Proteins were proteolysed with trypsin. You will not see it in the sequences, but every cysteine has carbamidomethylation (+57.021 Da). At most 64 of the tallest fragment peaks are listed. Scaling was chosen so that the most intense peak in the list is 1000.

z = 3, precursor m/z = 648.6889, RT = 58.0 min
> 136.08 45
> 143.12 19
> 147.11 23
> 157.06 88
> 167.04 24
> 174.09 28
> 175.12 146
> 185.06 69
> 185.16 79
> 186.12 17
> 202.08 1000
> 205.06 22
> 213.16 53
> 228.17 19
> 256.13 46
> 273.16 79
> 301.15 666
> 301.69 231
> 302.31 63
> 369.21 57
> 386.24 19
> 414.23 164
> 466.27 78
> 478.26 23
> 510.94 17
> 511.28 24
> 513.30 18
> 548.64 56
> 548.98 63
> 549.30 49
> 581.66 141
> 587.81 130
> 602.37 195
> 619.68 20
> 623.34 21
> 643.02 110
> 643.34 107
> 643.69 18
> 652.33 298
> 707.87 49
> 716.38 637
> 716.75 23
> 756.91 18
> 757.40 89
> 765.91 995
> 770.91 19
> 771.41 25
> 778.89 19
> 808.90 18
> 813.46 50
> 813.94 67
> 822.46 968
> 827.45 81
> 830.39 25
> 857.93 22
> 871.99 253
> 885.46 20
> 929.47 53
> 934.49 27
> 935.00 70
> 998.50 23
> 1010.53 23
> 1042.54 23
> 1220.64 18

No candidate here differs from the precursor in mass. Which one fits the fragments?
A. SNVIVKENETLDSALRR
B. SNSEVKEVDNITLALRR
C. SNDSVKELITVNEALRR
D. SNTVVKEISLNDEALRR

A fits best.

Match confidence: 0.99
Matched peaks: y1 at 175.12 | y5 at 602.37 | y5++ at 301.69 | y8++ at 466.27 | y10++ at 587.81 | y11++ at 652.33 | y12++ at 716.38 | y13++ at 765.91 | y14++ at 822.46 | y14+++ at 548.64 | y15++ at 871.99 | y15+++ at 581.66 | y16+++ at 619.68 | b2 at 202.08 | b3 at 301.15 | b4 at 414.23 | b5 at 513.30 | y7-NH3 at 813.46 | y12-NH3++ at 707.87 | y13-H2O++ at 756.91 | y13-NH3++ at 757.40 | y14-NH3++ at 813.94 | b2-NH3 at 185.06 | a2 at 174.09 | a3 at 273.16 | a4 at 386.24 | p-NH3+++ at 643.02 | VI-CO internal at 185.16 | VI internal at 213.16 | VK internal at 228.17 | y14+++ 13C at 548.98